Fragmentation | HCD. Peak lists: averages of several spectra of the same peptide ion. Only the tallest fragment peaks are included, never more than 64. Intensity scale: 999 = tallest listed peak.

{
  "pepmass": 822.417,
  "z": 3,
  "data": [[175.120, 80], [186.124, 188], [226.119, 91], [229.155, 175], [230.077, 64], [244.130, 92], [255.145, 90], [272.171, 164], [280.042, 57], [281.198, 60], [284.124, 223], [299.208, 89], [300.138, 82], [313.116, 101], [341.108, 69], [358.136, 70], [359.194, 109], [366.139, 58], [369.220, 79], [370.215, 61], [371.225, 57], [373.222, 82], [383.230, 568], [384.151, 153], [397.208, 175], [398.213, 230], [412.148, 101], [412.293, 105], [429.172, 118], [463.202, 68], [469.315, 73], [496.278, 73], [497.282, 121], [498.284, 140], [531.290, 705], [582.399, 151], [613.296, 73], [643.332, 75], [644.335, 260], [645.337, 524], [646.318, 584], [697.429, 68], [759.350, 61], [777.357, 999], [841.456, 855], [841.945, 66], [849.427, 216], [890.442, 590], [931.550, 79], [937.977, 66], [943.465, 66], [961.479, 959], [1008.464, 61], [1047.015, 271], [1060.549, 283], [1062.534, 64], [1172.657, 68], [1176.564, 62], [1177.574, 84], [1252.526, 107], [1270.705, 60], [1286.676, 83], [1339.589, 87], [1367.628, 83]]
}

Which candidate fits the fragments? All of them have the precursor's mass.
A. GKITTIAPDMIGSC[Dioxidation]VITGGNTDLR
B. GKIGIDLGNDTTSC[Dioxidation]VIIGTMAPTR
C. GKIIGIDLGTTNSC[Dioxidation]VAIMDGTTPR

C: GKIIGIDLGTTNSC[Dioxidation]VAIMDGTTPR.

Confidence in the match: secure
Annotated peaks: 175.12 -> y(1); 186.12 -> b(2); 255.15 -> y(2)-NH3; 272.17 -> y(2); 281.20 -> b(3)-H2O; 299.21 -> b(3); 373.22 -> y(3); 412.29 -> b(4); 469.32 -> b(5); 531.29 -> y(5); 582.40 -> b(6); 646.32 -> y(6); 697.43 -> b(7); 759.35 -> y(7)-H2O; 777.36 -> y(7); 890.44 -> y(8); 943.47 -> y(9)-H2O; 961.48 -> y(9); 1047.02 -> b(21)++; 1060.55 -> y(10); 1270.71 -> b(13)